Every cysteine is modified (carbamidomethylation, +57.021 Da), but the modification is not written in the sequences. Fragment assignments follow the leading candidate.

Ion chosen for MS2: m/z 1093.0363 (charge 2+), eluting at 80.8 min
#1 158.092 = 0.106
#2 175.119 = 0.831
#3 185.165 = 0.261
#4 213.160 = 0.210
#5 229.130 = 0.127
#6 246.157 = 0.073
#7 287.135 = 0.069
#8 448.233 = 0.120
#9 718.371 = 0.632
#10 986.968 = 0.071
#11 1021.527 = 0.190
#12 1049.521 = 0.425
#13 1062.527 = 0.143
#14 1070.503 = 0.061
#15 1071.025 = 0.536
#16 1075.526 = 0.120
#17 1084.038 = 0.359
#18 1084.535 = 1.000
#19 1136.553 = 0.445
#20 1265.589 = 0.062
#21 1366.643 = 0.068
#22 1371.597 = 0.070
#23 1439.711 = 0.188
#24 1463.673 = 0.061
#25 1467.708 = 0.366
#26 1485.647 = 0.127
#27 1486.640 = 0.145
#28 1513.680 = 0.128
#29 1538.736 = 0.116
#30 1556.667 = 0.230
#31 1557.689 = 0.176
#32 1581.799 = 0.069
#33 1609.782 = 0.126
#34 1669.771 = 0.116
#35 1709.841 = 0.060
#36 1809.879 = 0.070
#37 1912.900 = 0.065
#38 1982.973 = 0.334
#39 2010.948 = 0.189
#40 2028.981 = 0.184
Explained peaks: none made
Leading candidate: no peptide assigned

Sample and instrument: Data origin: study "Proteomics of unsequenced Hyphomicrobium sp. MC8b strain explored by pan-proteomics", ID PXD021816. The sample originates from Hyphomicrobium sp. MC8b. Recorded for this sample: strain: MC8b; material: cells; medium: mineral minimal medium; time: exponential phase; genome: PRJEB40967. For digestion, trypsin was used. Measured on Q Exactive HF.